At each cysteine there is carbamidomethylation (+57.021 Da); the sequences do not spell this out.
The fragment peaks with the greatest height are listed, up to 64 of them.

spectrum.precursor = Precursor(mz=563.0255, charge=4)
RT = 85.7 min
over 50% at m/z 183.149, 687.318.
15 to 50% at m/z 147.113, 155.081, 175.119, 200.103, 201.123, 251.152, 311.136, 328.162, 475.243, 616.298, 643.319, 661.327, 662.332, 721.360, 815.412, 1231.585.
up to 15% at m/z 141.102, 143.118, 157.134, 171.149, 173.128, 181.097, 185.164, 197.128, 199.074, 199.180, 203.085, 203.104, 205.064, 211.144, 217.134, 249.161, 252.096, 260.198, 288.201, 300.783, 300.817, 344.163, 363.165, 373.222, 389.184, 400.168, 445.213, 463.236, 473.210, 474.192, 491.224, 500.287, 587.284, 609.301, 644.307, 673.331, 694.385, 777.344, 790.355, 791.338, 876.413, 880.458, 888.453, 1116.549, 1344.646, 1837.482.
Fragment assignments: 155.081 (internal-GP), 175.119 (y1), 183.149 (internal-PI-CO), 200.103 (b2), 205.064 (internal-GM(+15.99)), 211.144 (internal-PI), 311.136 (b3-NH3), 328.162 (b3), 344.163 (y5 2+), 363.165 (internal-AQY), 373.222 (internal-PFK), 473.210 (b4-H2O), 474.192 (b4-NH3), 475.243 (y3), 491.224 (b4), 587.284 (b5-NH3), 616.298 (y10 2+), 643.319 (b6-H2O), 644.307 (b6-NH3), 661.327 (b6), 687.318 (y5), 721.360 (y12 2+), 790.355 (b7-H2O), 791.338 (b7-NH3), 815.412 (y6), 1116.549 (y9), 1231.585 (y10), 1344.646 (y11)
Leading candidate: QAQYLGM(+15.99)PIN(+0.98)GPFKPDHYR
Match confidence: probable
Lower-ranked matches: none close
Mods: oxidation on M7 and deamidation on N10; Formula: C102H149N27O29S; Precursor mass error: -0.3 ppm; Bond coverage: 12 of 18; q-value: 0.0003; Protein match: Adenosylhomocysteinase (Ahcy, P10760); Position in protein: 413-431; Organism: Rattus norvegicus; Precursor neutral mass: 2248.073 Da

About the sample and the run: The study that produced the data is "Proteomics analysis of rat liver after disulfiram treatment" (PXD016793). Sample species: Rattus norvegicus. Sample details: strain: Sprague-Dawley; material: liver; treatment: none (standard diet alone); dose: 0 mg/kg body weight; medium: standard diet; time: 12 weeks. The proteins had been digested by trypsin. The fragmentation method was HCD, and the measurements were made on Q Exactive.